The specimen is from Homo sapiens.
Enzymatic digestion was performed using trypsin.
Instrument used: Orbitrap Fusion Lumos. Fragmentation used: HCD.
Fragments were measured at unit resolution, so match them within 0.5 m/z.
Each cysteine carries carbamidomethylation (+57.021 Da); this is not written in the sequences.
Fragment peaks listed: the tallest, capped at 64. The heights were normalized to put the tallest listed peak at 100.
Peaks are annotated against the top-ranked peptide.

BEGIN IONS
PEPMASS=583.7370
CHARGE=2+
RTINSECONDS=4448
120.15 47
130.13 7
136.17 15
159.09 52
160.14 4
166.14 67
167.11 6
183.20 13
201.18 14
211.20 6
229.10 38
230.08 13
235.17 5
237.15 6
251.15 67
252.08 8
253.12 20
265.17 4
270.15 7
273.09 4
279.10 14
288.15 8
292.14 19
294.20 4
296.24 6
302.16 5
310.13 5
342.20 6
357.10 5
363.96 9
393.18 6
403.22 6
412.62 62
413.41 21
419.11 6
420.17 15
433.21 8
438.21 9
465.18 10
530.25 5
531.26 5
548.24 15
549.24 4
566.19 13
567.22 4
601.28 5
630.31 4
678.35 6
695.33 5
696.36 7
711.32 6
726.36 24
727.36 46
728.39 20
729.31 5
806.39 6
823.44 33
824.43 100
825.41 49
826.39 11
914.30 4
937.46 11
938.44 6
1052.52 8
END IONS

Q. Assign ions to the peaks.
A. y1 166.14, a2 251.15, imm(W) 159.09, imm(F) 120.15, y2 253.12, y3-H2O 292.14, b4-H2O 548.24, y4-H2O 420.17, imm(Y) 136.17, b2 279.10, b4 566.19, b3 465.18, y4 438.21, b5-H2O 711.32, y5 601.28, y2-H2O 235.17, y3 310.13, b7 914.30, b4-H2O 13C 549.24, b4 13C 567.22

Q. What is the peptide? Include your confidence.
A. DYWTYQGSF [90%]

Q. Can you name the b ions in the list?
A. b2, b3, b4 and b7.